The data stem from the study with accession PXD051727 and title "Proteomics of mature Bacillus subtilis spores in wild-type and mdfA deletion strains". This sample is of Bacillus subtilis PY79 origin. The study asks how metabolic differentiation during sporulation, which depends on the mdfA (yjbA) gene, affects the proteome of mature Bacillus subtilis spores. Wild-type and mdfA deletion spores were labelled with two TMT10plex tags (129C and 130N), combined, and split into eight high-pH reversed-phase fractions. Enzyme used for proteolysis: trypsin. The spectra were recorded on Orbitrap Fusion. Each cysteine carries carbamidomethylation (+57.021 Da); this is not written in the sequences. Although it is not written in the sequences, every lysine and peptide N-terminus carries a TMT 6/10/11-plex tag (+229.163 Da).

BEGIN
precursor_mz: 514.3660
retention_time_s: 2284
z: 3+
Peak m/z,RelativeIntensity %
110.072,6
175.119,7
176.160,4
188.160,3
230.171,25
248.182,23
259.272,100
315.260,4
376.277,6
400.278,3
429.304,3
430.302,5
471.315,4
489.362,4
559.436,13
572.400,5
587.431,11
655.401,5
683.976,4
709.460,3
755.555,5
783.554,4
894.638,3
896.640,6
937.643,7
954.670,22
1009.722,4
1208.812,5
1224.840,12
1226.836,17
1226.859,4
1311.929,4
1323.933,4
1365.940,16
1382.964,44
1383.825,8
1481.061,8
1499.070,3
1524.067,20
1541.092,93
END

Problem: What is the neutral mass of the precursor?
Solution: The value is 1540.076 Da, the product of (m/z − 1.00728) and 3.

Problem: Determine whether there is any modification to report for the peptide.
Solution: No reportable modification.

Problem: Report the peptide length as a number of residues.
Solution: Number of residues: 7.

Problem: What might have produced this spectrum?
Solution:
1. KPVLLKR | 99%

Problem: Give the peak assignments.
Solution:
175.12,y(1)
954.67,y(6)
587.43,b(1)
783.55,b(3)
896.64,b(4)
1009.72,b(5)
937.64,y(6)-NH3
559.44,a(1)
755.56,a(3)
1541.09,parent
230.17,intact tag

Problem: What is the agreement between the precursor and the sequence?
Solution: Taking 514.3672 as the calculated m/z, the error equals -2.3 ppm.

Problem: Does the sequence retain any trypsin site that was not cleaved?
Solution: The enzyme failed to cut after K6, giving a count of 1.

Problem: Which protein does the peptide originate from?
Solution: Protein AroA(G) (aroA, P39912), residues 226 to 232.